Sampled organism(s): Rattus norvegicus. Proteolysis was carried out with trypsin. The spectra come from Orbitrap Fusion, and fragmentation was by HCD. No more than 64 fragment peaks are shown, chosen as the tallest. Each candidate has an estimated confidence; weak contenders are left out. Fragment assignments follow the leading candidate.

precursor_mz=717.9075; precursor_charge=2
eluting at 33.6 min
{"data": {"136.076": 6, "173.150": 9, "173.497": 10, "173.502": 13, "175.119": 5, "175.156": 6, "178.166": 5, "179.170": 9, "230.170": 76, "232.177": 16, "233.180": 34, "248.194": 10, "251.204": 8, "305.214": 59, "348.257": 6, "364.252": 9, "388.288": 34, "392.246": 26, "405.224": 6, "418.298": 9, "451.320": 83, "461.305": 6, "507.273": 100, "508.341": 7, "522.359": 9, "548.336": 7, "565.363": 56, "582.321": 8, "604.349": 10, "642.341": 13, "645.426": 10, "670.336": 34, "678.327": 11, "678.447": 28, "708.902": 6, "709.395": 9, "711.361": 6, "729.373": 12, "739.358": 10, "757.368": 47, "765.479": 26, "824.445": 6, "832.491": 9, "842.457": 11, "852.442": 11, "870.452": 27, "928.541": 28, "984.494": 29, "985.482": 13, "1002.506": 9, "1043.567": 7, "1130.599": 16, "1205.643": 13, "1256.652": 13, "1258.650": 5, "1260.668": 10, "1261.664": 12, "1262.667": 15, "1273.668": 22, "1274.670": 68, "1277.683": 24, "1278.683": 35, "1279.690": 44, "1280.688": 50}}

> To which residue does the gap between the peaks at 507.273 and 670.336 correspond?
Measured gap 163.063 versus residue mass 163.063: a match to tyrosine (Y).

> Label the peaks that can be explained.
b2 at 507.273, y1 at 451.320, tag ion at 305.214, y2 at 565.363, b4 at 757.368, b3 at 670.336, b6 at 984.494, y3 at 678.447, y5 at 928.541, b5 at 870.452, y4 at 765.479, b1 at 392.246, a3 at 642.341, a4 at 729.373, a5 at 842.457, b5-H2O at 852.442, b4-H2O at 739.358, a1 at 364.252, precursor-NH3++ at 709.395, y6 at 1043.567, y2-NH3 at 548.336, precursor-H2O++ at 708.902, imm. Y at 136.076

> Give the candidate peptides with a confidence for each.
{"[+304.2071]-SDYSLNK[+304.2071]": "secure"}